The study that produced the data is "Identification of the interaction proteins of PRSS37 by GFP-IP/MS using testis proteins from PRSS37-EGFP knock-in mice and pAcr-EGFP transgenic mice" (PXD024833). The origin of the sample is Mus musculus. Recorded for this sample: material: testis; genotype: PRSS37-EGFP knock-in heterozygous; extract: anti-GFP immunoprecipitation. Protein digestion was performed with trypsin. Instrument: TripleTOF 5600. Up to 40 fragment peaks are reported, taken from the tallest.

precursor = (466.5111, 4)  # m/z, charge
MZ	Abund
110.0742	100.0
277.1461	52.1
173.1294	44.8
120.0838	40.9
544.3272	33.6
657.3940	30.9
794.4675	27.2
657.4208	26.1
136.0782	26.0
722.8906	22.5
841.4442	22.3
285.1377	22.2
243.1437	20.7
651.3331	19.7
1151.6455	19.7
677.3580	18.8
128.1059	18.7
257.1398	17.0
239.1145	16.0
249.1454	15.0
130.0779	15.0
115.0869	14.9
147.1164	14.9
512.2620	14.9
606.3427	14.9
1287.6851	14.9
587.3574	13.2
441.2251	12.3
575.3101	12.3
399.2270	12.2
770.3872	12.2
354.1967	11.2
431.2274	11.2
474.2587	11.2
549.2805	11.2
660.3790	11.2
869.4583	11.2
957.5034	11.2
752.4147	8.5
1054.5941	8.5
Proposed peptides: {"SLAFHRPPYHLLQQR": "probable, 90%"}
Elemental formula: C86H131N27O20
Theoretical neutral mass: 1862.0064 Da
Mass error: +4.8 ppm
Matched intensity: 43%
Bonds covered: 6 of 14
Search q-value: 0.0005
From protein: Enhancer of mRNA-decapping protein 4 (Edc4, Q3UJB9)
Labelled peaks: 110.07 = immonium H; 120.08 = immonium F; 136.08 = immonium Y; 173.13 = a2; 544.33 = y4; 657.39 = y5; 722.89 = y11++; 752.41 = int PYHLLQ; 794.47 = y6; 1054.59 = y8; 1151.65 = y9